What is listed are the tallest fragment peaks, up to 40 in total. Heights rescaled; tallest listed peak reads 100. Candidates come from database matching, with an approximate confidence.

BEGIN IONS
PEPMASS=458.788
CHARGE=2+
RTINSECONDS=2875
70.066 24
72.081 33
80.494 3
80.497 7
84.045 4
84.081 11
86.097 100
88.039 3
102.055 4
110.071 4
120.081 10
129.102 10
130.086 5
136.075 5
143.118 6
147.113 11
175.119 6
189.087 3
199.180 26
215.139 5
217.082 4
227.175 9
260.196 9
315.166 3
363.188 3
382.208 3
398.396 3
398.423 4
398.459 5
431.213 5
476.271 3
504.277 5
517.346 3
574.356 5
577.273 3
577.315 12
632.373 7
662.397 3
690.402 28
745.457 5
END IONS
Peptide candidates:
1. LLLTSELK 0.99
Matched intensity: 62%; Bond coverage: 5 of 7; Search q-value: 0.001; Protein's organism: Schistosoma mansoni; Observed mass: 915.561 Da; Residues whose order the peaks leave open: S5-E6
Annotation:
- imm(E-H2O), 84.05
- imm(K-NH3), 84.08
- imm(L/I), 86.10
- imm(E), 102.06
- y1-H2O, 129.10
- y1-NH3, 130.09
- y1, 147.11
- int TS, 189.09
- a2, 199.18
- int LT, 215.14
- int SE, 217.08
- b2, 227.18
- y2, 260.20
- int LTSE, 431.21
- y4, 476.27
- y5, 577.32
- y6, 690.40

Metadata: Sample origin: Schistosoma mansoni. The sample: material: esophageal fragment of adult worm; time: adult, 45 days after mouse infection. Proteolytic enzyme: trypsin. Which instrument? Q Exactive HF.